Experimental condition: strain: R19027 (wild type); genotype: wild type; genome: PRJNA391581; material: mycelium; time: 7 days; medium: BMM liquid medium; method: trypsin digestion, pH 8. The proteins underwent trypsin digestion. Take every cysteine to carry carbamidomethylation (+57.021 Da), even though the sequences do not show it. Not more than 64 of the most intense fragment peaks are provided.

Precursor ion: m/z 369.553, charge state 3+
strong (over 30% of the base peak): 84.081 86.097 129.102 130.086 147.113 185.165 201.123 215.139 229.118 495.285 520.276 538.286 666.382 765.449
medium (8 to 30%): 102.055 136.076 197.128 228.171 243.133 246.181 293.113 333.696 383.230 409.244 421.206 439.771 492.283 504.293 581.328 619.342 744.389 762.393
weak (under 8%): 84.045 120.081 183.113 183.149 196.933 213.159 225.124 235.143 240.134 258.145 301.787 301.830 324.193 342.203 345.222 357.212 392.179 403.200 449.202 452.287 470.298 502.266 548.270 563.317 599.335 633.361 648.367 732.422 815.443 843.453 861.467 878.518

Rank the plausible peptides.
VELVKEYVK
How sure: confident, 99%

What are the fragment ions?
y1 = 147.11; y2 = 246.18; y3 = 409.24; y4 = 538.29; y5 = 666.38; y5²⁺ = 333.70; y6 = 765.45; y6²⁺ = 383.23; y7²⁺ = 439.77; y8²⁺ = 504.29; b2 = 229.12; b3 = 342.20; b7 = 861.47; y1-H2O = 129.10; y1-NH3 = 130.09; y2-H2O = 228.17; y4-H2O = 520.28; y5-H2O = 648.37; y8-H2O²⁺ = 495.29; b3-H2O = 324.19; b7-H2O = 843.45; a2 = 201.12; internal LV-CO = 185.17; internal LV = 213.16; internal EL-CO = 215.14; internal EL-H2O = 225.12; internal KE-H2O = 240.13; internal EL = 243.13; internal KE = 258.15; internal EY = 293.11; internal VKE = 357.21; internal EYV = 392.18; internal KEY-H2O = 403.20; internal KEY = 421.21; internal ELVK = 470.30; E-H2O immonium = 84.05; K-NH3 immonium = 84.08; L/I immonium = 86.10; E immonium = 102.06; Y immonium = 136.08

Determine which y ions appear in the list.
y1, y2, y3, y4, y5, y6, y7 and y8.

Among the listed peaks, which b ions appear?
b2, b3 and b7.

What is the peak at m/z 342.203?
The peak at m/z 342.203 comes from b3, that is, the first 3 residues (VEL), charge 1+.

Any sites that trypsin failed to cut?
Yes; the enzyme missed 1, after K5.